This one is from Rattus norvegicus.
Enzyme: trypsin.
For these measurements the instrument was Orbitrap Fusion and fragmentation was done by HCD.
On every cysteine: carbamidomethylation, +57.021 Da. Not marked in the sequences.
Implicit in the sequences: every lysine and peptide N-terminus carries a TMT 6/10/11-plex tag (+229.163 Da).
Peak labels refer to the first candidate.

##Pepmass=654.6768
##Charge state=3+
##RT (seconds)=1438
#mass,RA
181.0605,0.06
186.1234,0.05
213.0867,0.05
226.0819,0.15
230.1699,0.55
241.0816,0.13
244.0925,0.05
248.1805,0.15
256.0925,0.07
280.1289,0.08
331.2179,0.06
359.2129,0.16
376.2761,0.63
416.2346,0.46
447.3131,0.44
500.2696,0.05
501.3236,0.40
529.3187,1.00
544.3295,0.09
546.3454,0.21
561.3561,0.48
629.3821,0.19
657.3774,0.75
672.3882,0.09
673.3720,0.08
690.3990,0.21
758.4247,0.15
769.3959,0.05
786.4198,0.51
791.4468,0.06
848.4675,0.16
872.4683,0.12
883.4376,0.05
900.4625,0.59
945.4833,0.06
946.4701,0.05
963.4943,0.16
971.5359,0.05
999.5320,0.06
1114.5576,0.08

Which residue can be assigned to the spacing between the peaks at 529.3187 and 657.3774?
For a gap of 128.0587, the match is glutamine (Q), with residue mass 128.0586.

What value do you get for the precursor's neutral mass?
1961.009 Da; that is (m/z − 1.00728) times 3.

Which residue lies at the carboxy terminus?
Lysine [K].

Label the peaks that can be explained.
y1 = 376.2761, y2 = 447.3131, y3 = 561.3561, y4 = 690.3990, y5 = 791.4468, y6 = 848.4675, y7 = 963.4943, b1 = 359.2129, b2 = 416.2346, b3 = 529.3187, b4 = 657.3774, b5 = 786.4198, b6 = 900.4625, b7 = 999.5320, b8 = 1114.5576, y3-NH3 = 544.3295, y4-H2O = 672.3882, y4-NH3 = 673.3720, y7-H2O = 945.4833, y7-NH3 = 946.4701, b5-NH3 = 769.3959, b6-NH3 = 883.4376, a1 = 331.2179, a3 = 501.3236, a4 = 629.3821, a5 = 758.4247, a6 = 872.4683, a7 = 971.5359, int. EN-H2O = 226.0819, int. EN = 244.0925, intact tag = 230.1699

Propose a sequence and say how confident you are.
EGLQENVDGTENAK (firm)

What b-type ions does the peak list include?
b1, b2, b3, b4, b5, b6, b7 and b8.